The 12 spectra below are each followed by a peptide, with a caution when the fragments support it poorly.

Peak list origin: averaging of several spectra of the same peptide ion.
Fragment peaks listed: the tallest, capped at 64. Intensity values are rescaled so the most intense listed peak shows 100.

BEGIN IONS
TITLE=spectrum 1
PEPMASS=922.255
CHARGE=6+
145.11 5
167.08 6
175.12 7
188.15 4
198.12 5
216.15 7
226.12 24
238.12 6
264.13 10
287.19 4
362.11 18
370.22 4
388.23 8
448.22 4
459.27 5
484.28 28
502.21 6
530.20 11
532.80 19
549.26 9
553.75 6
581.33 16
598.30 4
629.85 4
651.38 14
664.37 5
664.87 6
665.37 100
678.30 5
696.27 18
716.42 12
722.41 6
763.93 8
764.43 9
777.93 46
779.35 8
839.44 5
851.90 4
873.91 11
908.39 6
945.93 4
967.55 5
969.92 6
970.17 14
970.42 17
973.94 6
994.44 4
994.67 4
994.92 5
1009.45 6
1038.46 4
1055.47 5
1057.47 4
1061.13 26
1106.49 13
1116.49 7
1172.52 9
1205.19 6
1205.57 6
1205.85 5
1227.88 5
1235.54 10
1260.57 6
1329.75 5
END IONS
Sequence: (itraq4)-AATATRPPGPPPAPQPPS(ph)PAPS(ph)PPPRPALAREDEEEDEDEPTETETSGER (good)
Matched intensity: 63%; Protein's organism: Mus musculus
Assigned peaks: 665.37 [b(13) 2+], 777.93 [b(15) 2+], 484.28 [b(9) 2+], 1061.13 [y(28) 3+], 226.12 [int(PQ)], 532.80 [b(10) 2+], 362.11 [int(PPS(ph))], 581.33 [b(11) 2+], 1106.49 [y(10)], 716.42 [b(6)], 530.20 [int(PPS(ph)PA)], 1235.54 [y(11)], 549.26 [y(5)], 779.35 [y(7)], 175.12 [y(1)], 216.15 [b(1)], 1205.19 [y(32) 3+], 1009.45 [y(9)], 553.75 [y(10) 2+], 145.11 [tag ion], 678.30 [y(6)], 198.12 [int(PQ-CO)], 459.27 [b(4)], 967.55 [b(9)], 188.15 [a(1)], 629.85 [b(12) 2+], 287.19 [b(2)], 448.22 [y(4)], 370.22 [b(3)-H2O]

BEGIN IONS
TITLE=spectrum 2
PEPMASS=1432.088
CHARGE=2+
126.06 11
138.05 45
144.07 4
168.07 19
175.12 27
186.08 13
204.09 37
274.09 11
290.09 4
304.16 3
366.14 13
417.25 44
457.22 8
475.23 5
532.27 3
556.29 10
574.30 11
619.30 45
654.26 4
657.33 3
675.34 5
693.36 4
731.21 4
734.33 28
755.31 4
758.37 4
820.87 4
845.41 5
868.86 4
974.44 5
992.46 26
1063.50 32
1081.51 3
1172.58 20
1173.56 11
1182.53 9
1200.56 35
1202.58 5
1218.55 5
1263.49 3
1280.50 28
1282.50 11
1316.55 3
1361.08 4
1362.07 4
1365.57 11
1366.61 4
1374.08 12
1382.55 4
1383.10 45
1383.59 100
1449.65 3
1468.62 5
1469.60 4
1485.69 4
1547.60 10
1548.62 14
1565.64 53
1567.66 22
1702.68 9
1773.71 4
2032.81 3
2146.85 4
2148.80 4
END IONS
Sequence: (itraq4)-S(ph)SSSVTTSEAHPSTPC(cam)SSDDSDLER (tentative) or (itraq4)-SSS(ph)SVTTSEAHPSTPC(cam)SSDDSDLER (speculative) or (itraq4)-SS(ph)SSVTTSEAHPSTPC(cam)SSDDSDLER (speculative) or (itraq4)-SSSS(ph)VTTSEAHPSTPC(cam)SSDDSDLER (speculative)
The doubt is over which residue is modified.
Protein's organism: Mus musculus
Assigned peaks (top candidate): 1383.59 [precursor-H3PO4 2+ isotope], 1565.64 [y(14)], 619.30 [y(5)], 1383.10 [precursor-H3PO4 2+], 417.25 [y(3)], 1200.56 [b(11)-H3PO4], 1063.50 [b(10)-H3PO4], 734.33 [y(6)], 1280.50 [y(11)], 175.12 [y(1)], 992.46 [b(9)-H3PO4], 1548.62 [y(14)-NH3], 574.30 [b(5)-H3PO4], 1702.68 [y(15)], 675.34 [b(6)-H3PO4], 475.23 [b(4)-H3PO4], 1773.71 [y(16)], 654.26 [b(5)-H2O], 1485.69 [b(14)-H3PO4], 755.31 [b(6)-H2O], 532.27 [y(4)], 304.16 [y(2)], 1263.49 [y(11)-NH3]

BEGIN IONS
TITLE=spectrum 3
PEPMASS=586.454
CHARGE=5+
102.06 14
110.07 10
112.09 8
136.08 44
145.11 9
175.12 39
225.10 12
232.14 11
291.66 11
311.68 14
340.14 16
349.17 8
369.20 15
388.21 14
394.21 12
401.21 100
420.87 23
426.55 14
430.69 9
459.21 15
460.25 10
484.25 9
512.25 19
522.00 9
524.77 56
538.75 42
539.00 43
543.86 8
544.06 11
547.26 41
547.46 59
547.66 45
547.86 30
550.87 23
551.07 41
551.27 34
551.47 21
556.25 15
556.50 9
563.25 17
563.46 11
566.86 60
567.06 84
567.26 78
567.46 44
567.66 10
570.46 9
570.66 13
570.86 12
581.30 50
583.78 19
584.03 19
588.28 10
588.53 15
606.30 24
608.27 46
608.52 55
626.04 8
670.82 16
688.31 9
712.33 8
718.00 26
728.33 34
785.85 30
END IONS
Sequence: (itraq4)-SHPRPAEEYEDDAERRS(ph)PT(ph)PER (firm)
Matched intensity: 48%; Protein's organism: Mus musculus
Assigned peaks: 401.21 [y(3)], 567.06 [precursor-H3PO4 5+ isotope], 567.26 [precursor-H3PO4 5+ 2nd isotope], 566.86 [precursor-H3PO4 5+], 524.77 [b(8) 2+], 581.30 [y(5)-H3PO4], 136.08 [imm(Y)], 567.46 [precursor-H3PO4 5+ 3rd isotope], 175.12 [y(1)], 728.33 [b(11) 2+], 785.85 [b(12) 2+], 606.30 [b(9) 2+], 340.14 [y(5) 2+], 670.82 [b(10) 2+], 369.20 [b(2)], 102.06 [imm(E)], 311.68 [b(4) 2+], 232.14 [b(1)], 460.25 [b(7) 2+], 110.07 [imm(H)], 688.31 [y(11)-H3PO4 2+], 145.11 [tag ion], 484.25 [y(4)-H3PO4], 112.09 [imm(R-NH3)]

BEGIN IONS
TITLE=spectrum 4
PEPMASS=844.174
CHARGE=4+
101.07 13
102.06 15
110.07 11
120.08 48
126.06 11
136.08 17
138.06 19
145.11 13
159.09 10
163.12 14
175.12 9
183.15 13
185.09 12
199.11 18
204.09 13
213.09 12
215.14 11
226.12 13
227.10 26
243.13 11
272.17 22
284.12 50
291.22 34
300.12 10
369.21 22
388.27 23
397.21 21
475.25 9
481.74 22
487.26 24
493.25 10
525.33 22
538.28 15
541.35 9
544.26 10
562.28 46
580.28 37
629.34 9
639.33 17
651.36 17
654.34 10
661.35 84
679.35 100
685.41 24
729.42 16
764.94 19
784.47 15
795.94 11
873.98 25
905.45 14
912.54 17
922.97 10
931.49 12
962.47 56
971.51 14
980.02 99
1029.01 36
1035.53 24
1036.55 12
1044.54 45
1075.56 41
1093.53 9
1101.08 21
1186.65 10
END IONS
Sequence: (itraq4)-GFGSSVPEGLIEPDSMASAASALHLLS(ph)PRPR (tentative) or (itraq4)-GFGSSVPEGLIEPDSMAS(ph)AASALHLLSPRPR (speculative) or (itraq4)-GFGSSVPEGLIEPDSMASAAS(ph)ALHLLSPRPR (speculative)
The doubt is over which residue is modified.
Assigned peaks (top candidate): 679.35 [b(6)], 980.02 [y(19)-H3PO4 2+], 661.35 [b(6)-H2O], 962.47 [b(9)], 284.12 [int(PEG)], 120.08 [imm(F)], 562.28 [b(5)-H2O], 1044.54 [y(20)-H3PO4 2+], 1075.56 [b(10)], 580.28 [b(5)], 1029.01 [y(19) 2+], 227.10 [int(PE)], 873.98 [y(17)-H3PO4 2+], 272.17 [y(2)], 525.33 [y(4)], 397.21 [int(PEGL)], 1101.08 [y(21)-H3PO4 2+], 764.94 [y(15)-H3PO4 2+], 199.11 [int(PE-CO)], 651.36 [a(6)], 639.33 [int(PEGLIE)], 729.42 [y(14)-H3PO4 2+], 102.06 [imm(E)], 905.45 [b(8)], 145.11 [tag ion], 213.09 [int(PD)], 185.09 [int(PD-CO)], 931.49 [y(18)-H3PO4 2+], 243.13 [int(IE)], 110.07 [imm(H)], 215.14 [int(IE-CO)], 922.97 [y(17) 2+], 300.12 [int(PDS)], 493.25 [b(4)], 175.12 [y(1)], 1093.53 [y(20) 2+]

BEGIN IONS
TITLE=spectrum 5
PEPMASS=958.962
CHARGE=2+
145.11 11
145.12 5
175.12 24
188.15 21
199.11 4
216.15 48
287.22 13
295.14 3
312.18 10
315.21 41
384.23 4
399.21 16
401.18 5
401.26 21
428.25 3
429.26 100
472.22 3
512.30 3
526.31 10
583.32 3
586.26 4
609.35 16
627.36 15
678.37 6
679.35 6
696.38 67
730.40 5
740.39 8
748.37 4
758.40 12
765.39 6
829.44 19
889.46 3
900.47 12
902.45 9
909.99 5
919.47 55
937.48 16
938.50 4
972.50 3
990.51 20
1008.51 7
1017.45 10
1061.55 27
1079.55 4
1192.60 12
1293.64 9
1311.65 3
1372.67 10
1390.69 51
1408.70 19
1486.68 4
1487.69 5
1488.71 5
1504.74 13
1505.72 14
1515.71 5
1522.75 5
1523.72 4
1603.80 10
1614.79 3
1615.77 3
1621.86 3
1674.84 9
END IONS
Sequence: (itraq4)-AVNPTMAAPGS(ph)PSLSHR (firm)
Matched intensity: 83%; Protein's organism: Mus musculus
Assigned peaks: 429.26 [b(3)], 696.38 [y(6)], 919.47 [y(9)-H3PO4], 1390.69 [y(14)-H3PO4], 216.15 [b(1)], 315.21 [b(2)], 1061.55 [y(11)-H3PO4], 175.12 [y(1)], 401.26 [a(3)], 188.15 [a(1)], 990.51 [y(10)-H3PO4], 829.44 [b(7)], 609.35 [b(5)-H2O], 399.21 [y(3)], 627.36 [b(5)], 1505.72 [y(15)-H3PO4 isotope], 1504.74 [y(15)-H3PO4], 287.22 [a(2)], 900.47 [b(8)], 758.40 [b(6)], 1192.60 [y(12)-H3PO4], 145.11 [tag ion], 1017.45 [y(9)], 526.31 [b(4)], 1603.80 [y(16)-H3PO4], 312.18 [y(2)], 1293.64 [y(13)-H3PO4], 740.39 [b(6)-H2O], 679.35 [y(6)-NH3], 765.39 [y(7)-H3PO4], 678.37 [y(6)-H2O], 401.18 [int(PTMA)], 730.40 [a(6)], 199.11 [int(PT)], 512.30 [y(4)], 472.22 [int(PTMAA)]

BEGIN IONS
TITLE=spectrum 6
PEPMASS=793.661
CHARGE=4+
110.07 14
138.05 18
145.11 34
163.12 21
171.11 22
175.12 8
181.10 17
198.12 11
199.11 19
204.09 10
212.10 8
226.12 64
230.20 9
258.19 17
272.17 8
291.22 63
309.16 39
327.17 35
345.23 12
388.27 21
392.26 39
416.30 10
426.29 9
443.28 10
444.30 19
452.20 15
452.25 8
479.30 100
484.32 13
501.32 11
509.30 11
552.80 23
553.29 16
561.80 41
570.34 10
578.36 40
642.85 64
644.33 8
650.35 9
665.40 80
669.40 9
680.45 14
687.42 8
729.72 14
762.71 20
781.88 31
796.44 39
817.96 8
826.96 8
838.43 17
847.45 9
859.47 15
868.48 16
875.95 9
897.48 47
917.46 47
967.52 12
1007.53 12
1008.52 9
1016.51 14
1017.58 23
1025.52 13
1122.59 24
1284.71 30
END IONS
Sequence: (itraq4)-LSVGSVSSRPST(ph)PTLGTPTPQTMSVSTK(itraq4) (tentative) or (itraq4)-LSVGSVSSRPS(ph)TPTLGTPTPQTMSVSTK(itraq4) (speculative)
The doubt is over which residue is modified.
Protein's organism: Mus musculus
Assigned peaks (top candidate): 479.30 [y(3)], 665.40 [y(5)], 226.12 [int(PQ)], 642.85 [b(12)-H3PO4 2+], 291.22 [y(1)], 897.48 [y(7)], 917.46 [b(17)-H2O 2+], 561.80 [y(9) 2+], 578.36 [y(4)], 796.44 [y(6)], 309.16 [int(TPQ-H2O)], 392.26 [y(2)], 327.17 [int(TPQ)], 145.11 [tag ion], 781.88 [b(14)-H2O 2+], 1284.71 [b(12)-H3PO4], 1122.59 [y(9)], 1017.58 [b(9)], 552.80 [y(9)-H2O 2+], 171.11 [int(LG)], 199.11 [int(PT)], 444.30 [b(3)], 838.43 [b(15)-H2O 2+], 258.19 [b(1)], 181.10 [int(PT-H2O)], 553.29 [y(9)-NH3 2+], 1016.51 [b(19)-H2O 2+], 1007.53 [y(8)-H2O], 345.23 [b(2)], 501.32 [b(4)], 198.12 [int(PQ-CO)], 509.30 [b(9) 2+], 416.30 [a(3)], 570.34 [b(5)-H2O], 875.95 [b(16) 2+], 230.20 [a(1)], 1008.52 [y(8)-NH3], 669.40 [b(6)-H2O], 426.29 [b(3)-H2O], 687.42 [b(6)], 826.96 [b(16)-H3PO4 2+]

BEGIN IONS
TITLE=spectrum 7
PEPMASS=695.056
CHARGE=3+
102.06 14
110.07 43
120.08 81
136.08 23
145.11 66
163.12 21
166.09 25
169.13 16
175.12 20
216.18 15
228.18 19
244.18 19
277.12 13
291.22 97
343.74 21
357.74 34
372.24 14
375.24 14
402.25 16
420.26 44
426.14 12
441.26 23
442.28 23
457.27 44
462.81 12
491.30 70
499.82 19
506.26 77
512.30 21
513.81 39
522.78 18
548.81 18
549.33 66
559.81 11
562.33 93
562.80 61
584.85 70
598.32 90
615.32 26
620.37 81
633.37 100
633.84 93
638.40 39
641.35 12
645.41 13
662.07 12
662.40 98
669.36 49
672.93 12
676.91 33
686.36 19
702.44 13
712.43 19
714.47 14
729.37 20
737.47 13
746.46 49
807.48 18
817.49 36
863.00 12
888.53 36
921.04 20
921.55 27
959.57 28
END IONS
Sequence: (itraq4)-VQS(ph)AEK(itraq4)LAAALAAAEK(itraq4) (firm)
Matched intensity: 70%; Protein's organism: Mus musculus
Assigned peaks: 633.37 [y(5)], 662.40 [precursor-H3PO4 3+], 291.22 [y(1)], 633.84 [b(9) 2+], 562.33 [y(4)], 598.32 [b(8) 2+], 620.37 [b(10)-H3PO4 2+], 506.26 [b(6) 2+], 491.30 [y(3)], 584.85 [b(9)-H3PO4 2+], 549.33 [b(8)-H3PO4 2+], 145.11 [tag ion], 562.80 [b(7) 2+], 669.36 [b(10) 2+], 746.46 [y(6)], 457.27 [b(6)-H3PO4 2+], 420.26 [y(2)], 513.81 [b(7)-H3PO4 2+], 888.53 [y(8)], 817.49 [y(7)], 676.91 [b(11)-H3PO4 2+], 959.57 [y(9)], 441.26 [b(3)-H3PO4], 512.30 [b(4)-H3PO4], 712.43 [b(12)-H3PO4 2+], 244.18 [b(1)], 807.48 [y(14)-H3PO4 2+], 402.25 [y(2)-H2O], 216.18 [a(1)], 372.24 [b(2)], 102.06 [imm(E)], 672.93 [y(11) 2+]

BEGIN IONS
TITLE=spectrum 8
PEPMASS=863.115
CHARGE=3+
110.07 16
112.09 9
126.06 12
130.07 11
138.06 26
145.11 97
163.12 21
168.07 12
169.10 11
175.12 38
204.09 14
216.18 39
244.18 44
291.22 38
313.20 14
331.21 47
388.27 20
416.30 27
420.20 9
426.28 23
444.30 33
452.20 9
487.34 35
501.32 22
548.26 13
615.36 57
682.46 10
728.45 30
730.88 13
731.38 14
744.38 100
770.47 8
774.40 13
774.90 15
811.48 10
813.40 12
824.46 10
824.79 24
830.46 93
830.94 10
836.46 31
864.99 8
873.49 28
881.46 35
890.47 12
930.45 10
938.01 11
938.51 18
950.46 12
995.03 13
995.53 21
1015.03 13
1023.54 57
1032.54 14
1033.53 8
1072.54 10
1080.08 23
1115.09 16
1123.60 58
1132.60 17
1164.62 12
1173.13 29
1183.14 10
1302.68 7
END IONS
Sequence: (itraq4)-VSIGNITLSPAVSRHS(ph)PVQMNR (firm)
Matched intensity: 72%; Protein's organism: Mus musculus
Assigned peaks: 744.38 [y(6)], 145.11 [tag ion], 830.46 [precursor-H3PO4 3+], 1123.60 [y(21)-H3PO4 2+], 1023.54 [y(19)-H3PO4 2+], 615.36 [b(5)], 331.21 [b(2)], 244.18 [b(1)], 216.18 [a(1)], 175.12 [y(1)], 881.46 [y(16)-H3PO4 2+], 444.30 [b(3)], 728.45 [b(6)], 873.49 [b(16)-H3PO4 2+], 416.30 [a(3)], 426.28 [b(3)-H2O], 1080.08 [y(20)-H3PO4 2+], 501.32 [b(4)], 995.53 [y(18)-H3PO4 2+ isotope], 938.51 [y(17)-H3PO4 2+ isotope], 110.07 [imm(H)], 774.90 [y(14)-H3PO4 2+ isotope], 313.20 [b(2)-H2O], 731.38 [y(13)-H3PO4 2+ isotope], 548.26 [y(4)], 995.03 [y(18)-H3PO4 2+], 730.88 [y(13)-H3PO4 2+], 774.40 [y(14)-H3PO4 2+], 950.46 [y(8)-H3PO4], 813.40 [y(7)-H3PO4], 169.10 [int(PA)], 938.01 [y(17)-H3PO4 2+], 830.94 [y(15)-H3PO4 2+], 930.45 [y(16) 2+], 811.48 [b(7)-H2O], 1072.54 [y(19) 2+], 112.09 [imm(R-NH3)], 420.20 [y(3)]

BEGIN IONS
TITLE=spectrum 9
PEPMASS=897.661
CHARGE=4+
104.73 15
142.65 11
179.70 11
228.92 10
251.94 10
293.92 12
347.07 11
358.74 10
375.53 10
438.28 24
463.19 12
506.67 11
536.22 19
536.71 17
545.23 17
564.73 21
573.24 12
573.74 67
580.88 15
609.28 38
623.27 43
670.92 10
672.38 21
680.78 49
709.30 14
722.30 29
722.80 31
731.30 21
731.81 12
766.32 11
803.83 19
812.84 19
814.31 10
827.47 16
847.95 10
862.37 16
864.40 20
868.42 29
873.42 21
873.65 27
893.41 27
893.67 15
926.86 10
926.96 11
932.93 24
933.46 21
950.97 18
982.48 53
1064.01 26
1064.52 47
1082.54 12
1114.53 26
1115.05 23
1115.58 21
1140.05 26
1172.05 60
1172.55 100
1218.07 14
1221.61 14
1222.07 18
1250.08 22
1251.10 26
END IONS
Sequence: (itraq4)-RDSGFS(ph)SQGVDTYVEM(ox)RPVSTSSSDSFFK(itraq4) (tentative) or (itraq4)-RDS(ph)GFSSQGVDTYVEM(ox)RPVSTSSSDSFFK(itraq4) (speculative) or (itraq4)-RDSGFSS(ph)QGVDTYVEM(ox)RPVSTSSSDSFFK(itraq4) (speculative)
The doubt is over which residue is modified.
Protein's organism: Mus musculus
Assigned peaks (top candidate): 1172.55 [y(19) 2+ isotope], 573.74 [b(9) 2+], 1172.05 [y(19) 2+], 982.48 [y(16) 2+], 680.78 [b(11) 2+], 1064.52 [y(17) 2+ isotope], 623.27 [b(10) 2+], 722.80 [b(12)-NH3 2+], 722.30 [b(12)-H2O 2+], 868.42 [y(14) 2+], 893.41 [precursor-NH3 4+], 1140.05 [y(19)-CH4SO 2+], 1114.53 [y(18) 2+], 1064.01 [y(17) 2+], 438.28 [y(2)], 932.93 [y(15) 2+], 1250.08 [y(21) 2+], 564.73 [b(9)-H2O 2+], 672.38 [y(4)], 731.30 [b(12) 2+], 803.83 [b(13)-H2O 2+], 812.84 [b(13) 2+], 536.22 [b(8)-H2O 2+], 545.23 [b(8) 2+], 536.71 [b(8)-NH3 2+], 862.37 [b(14) 2+], 893.67 [precursor-NH3 4+ isotope], 1082.54 [y(18)-CH4SO 2+], 731.81 [b(12) 2+ isotope]

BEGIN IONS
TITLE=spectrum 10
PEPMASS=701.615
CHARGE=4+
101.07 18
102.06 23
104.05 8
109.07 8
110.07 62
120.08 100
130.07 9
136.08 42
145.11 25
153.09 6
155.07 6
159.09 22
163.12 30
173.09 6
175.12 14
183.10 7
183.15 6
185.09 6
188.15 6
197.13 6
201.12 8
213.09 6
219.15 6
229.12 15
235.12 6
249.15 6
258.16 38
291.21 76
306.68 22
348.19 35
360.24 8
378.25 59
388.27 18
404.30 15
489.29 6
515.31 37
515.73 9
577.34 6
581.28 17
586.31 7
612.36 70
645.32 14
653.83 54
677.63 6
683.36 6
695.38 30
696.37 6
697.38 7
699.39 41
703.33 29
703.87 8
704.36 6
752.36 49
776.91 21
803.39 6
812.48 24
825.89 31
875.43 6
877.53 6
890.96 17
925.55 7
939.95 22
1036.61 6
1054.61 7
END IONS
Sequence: (itraq4)-STRHS(ph)PSALQDVFVELLSPHSK(itraq4) (good)
Matched intensity: 77%; Protein's organism: Mus musculus
Assigned peaks: 120.08 [imm(F)], 291.21 [y(1)], 612.36 [y(4)], 110.07 [imm(H)], 378.25 [y(2)], 653.83 [b(11)-H3PO4 2+], 752.36 [b(12) 2+], 699.39 [y(5)], 258.16 [y(3) 2+], 515.31 [y(3)], 348.19 [b(5)-H3PO4 2+], 825.89 [b(13) 2+], 695.38 [b(5)-H3PO4], 145.11 [tag ion], 812.48 [y(6)], 102.06 [imm(E)], 306.68 [y(4) 2+], 939.95 [b(15) 2+], 776.91 [b(13)-H3PO4 2+], 101.07 [imm(Q)], 581.28 [b(9) 2+], 890.96 [b(15)-H3PO4 2+], 229.12 [int(VE)], 645.32 [b(10) 2+], 515.73 [b(8)-H2O 2+], 201.12 [int(LS)], 360.24 [y(2)-H2O], 925.55 [y(7)], 1054.61 [y(8)], 489.29 [b(3)], 235.12 [int(PH)], 696.37 [b(5)-H3PO4 isotope], 577.34 [y(9) 2+], 185.09 [int(PS)], 875.43 [b(14) 2+], 249.15 [y(3)-H2O 2+], 1036.61 [y(8)-H2O]

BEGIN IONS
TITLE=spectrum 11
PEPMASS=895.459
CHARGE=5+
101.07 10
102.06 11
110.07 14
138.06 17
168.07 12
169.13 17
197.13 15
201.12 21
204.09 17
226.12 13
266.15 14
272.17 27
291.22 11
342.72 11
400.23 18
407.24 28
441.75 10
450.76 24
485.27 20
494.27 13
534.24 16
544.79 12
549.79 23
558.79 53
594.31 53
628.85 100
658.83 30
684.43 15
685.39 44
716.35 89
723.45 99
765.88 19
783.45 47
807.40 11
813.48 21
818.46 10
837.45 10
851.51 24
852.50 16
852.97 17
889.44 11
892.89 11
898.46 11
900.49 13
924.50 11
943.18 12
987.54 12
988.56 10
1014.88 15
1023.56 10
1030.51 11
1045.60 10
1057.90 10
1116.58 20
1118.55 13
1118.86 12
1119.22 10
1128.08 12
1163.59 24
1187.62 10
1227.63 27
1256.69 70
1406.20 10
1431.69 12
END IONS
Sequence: (itraq4)-RLAAQESSEAEDVTVDRGPVAQLSSS(ph)PVLPNGHQPLLQPR (fair) or (itraq4)-RLAAQESSEAEDVTVDRGPVAQLS(ph)SSPVLPNGHQPLLQPR (speculative) or (itraq4)-RLAAQESSEAEDVTVDRGPVAQLSS(ph)SPVLPNGHQPLLQPR (speculative)
The doubt is over which residue is modified.
Protein's organism: Mus musculus
Assigned peaks (top candidate): 628.85 [y(11) 2+], 723.45 [y(6)], 716.35 [b(12) 2+], 1256.69 [y(11)], 558.79 [b(9) 2+], 594.31 [b(10) 2+], 783.45 [y(14) 2+], 685.39 [y(12) 2+], 658.83 [b(11) 2+], 407.24 [b(6) 2+], 1227.63 [b(22) 2+], 272.17 [y(2)], 450.76 [b(7) 2+], 1163.59 [b(21) 2+], 851.51 [y(7)], 549.79 [b(9)-H2O 2+], 201.12 [int(VT)], 813.48 [b(6)], 1116.58 [b(9)], 485.27 [b(8)-H2O 2+], 765.88 [b(13) 2+], 400.23 [y(3)], 169.13 [int(PV-CO)], 534.24 [int(PNGHQ)], 852.50 [y(7) isotope], 684.43 [b(5)], 197.13 [int(PV)], 1014.88 [y(28) 3+], 110.07 [imm(H)], 900.49 [b(7)], 494.27 [b(8) 2+], 226.12 [int(QP)], 1128.08 [b(20) 2+], 1431.69 [b(12)], 987.54 [b(8)], 807.40 [b(14)-H2O 2+], 342.72 [b(5) 2+], 102.06 [imm(E)], 441.75 [b(7)-H2O 2+], 1045.60 [y(9)], 101.07 [imm(Q)], 1187.62 [b(10)], 988.56 [y(8)]

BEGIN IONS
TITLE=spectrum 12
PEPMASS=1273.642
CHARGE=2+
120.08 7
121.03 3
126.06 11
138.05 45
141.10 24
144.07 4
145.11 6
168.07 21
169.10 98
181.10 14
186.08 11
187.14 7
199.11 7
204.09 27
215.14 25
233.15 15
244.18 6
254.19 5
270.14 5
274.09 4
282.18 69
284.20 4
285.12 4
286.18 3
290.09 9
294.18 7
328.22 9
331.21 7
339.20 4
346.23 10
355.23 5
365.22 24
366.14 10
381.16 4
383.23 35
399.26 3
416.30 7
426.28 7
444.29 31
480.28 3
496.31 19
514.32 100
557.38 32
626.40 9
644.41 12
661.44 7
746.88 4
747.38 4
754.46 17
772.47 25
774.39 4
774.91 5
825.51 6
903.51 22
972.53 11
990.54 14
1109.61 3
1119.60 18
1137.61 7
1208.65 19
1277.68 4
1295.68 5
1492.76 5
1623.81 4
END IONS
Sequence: (itraq4)-VSILSQMSFASQS(ph)MPTIPALTL (good)
Matched intensity: 75%; Protein's organism: Mus musculus
Assigned peaks: 514.32 [y(5)], 169.10 [int(PA)], 282.18 [int(IPA)], 383.23 [int(TIPA)], 557.38 [b(4)], 444.29 [b(3)], 772.47 [b(6)], 215.14 [y(2)-H2O], 141.10 [int(PA-CO)], 903.51 [b(7)], 496.31 [y(5)-H2O], 1208.65 [b(10)], 1119.60 [b(9)-H2O], 754.46 [b(6)-H2O], 233.15 [y(2)], 181.10 [int(PT-H2O)], 990.54 [b(8)], 644.41 [b(5)], 972.53 [b(8)-H2O], 346.23 [y(3)], 328.22 [y(3)-H2O], 626.40 [b(5)-H2O], 331.21 [b(2)], 416.30 [a(3)], 1137.61 [b(9)], 426.28 [b(3)-H2O], 120.08 [imm(F)], 199.11 [int(PT)], 244.18 [b(1)], 825.51 [y(8)], 145.11 [tag ion], 1492.76 [b(13)-H3PO4], 1295.68 [b(11)], 1623.81 [b(14)-H3PO4], 1277.68 [b(11)-H2O], 1109.61 [a(9)], 399.26 [y(4)-H2O], 286.18 [int(ALT)], 480.28 [int(PTIPA)]

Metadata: Sampled organism(s): Mus musculus. Method used for fragmentation: HCD.